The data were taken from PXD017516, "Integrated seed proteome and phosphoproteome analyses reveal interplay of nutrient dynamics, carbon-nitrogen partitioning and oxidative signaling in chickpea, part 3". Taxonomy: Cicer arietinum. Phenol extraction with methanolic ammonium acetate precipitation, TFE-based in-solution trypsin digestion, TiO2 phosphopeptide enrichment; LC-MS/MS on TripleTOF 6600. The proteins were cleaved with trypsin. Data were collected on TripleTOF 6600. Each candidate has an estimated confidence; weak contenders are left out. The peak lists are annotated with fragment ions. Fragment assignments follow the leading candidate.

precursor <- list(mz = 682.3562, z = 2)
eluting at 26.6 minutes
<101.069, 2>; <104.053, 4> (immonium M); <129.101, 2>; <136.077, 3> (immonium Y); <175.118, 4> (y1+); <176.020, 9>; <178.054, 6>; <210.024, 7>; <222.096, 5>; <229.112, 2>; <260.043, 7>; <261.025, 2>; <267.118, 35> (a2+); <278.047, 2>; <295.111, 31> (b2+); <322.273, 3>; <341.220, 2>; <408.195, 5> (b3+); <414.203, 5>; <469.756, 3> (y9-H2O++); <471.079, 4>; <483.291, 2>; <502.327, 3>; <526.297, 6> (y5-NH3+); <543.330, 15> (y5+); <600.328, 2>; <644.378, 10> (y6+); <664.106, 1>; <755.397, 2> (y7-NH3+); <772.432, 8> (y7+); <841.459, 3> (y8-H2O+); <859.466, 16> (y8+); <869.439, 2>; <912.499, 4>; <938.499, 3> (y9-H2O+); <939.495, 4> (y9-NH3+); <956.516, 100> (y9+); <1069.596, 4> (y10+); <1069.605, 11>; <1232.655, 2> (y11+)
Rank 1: MYLPSQTPTGLR - 0.99
PTMs: none
Chemical formula: C60H98N16O18S
Precursor error: +0.9 ppm
Bond coverage: 8 of 11
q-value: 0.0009
Neutral mass: 1362.698 Da
Order taken from the database: P8-L11